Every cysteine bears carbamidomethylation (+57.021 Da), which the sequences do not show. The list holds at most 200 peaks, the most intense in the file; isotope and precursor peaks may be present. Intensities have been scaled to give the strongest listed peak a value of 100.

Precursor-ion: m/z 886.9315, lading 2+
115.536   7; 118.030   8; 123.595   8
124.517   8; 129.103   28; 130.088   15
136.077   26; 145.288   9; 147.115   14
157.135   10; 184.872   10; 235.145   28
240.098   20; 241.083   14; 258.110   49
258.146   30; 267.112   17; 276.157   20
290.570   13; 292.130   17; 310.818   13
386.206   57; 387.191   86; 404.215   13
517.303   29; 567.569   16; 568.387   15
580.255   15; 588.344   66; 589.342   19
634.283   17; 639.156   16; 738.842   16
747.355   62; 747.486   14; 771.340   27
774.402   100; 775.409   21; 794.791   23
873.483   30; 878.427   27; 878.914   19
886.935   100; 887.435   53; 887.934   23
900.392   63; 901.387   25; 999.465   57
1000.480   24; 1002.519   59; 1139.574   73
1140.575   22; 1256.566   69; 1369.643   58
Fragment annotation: {"147.115": "y1 +K", "276.157": "y2 +E", "404.215": "y3 +Q", "517.303": "y4 +I", "588.344": "y5 +A", "774.402": "y7 +GE", "873.483": "y8 +V", "1002.519": "y9 +E", "1139.574": "y10 +H", "634.283": "b5", "771.340": "b6 +H", "900.392": "b7 +E", "999.465": "b8 +V", "1256.566": "b11 +GEA", "1369.643": "b12 +I", "129.103": "y1-H2O", "130.088": "y1-NH3", "258.146": "y2-H2O", "386.206": "y3-H2O", "387.191": "y3-NH3", "747.355": "y13-NH3 2+", "235.145": "a2", "878.427": "prec-NH3 2+", "886.935": "prec 2+", "240.098": "internal-QE-H2O", "258.110": "internal-QE", "267.112": "internal-EH", "292.130": "internal-YQ", "136.077": "imm. Y", "589.342": "y5 isotope", "775.409": "y7 isotope", "887.435": "prec 2+ isotope", "887.934": "prec 2+ 2nd isotope", "1140.575": "y10 isotope"}
Best candidate: VYQNEHEVGEAIQEK (confident)
Mods: none
Formula: C76H117N21O28
Mass error: +6.1 ppm
Precursor neutral mass: 1771.848 Da

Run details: The sample was taken from Homo sapiens. Which fragmentation method? HCD.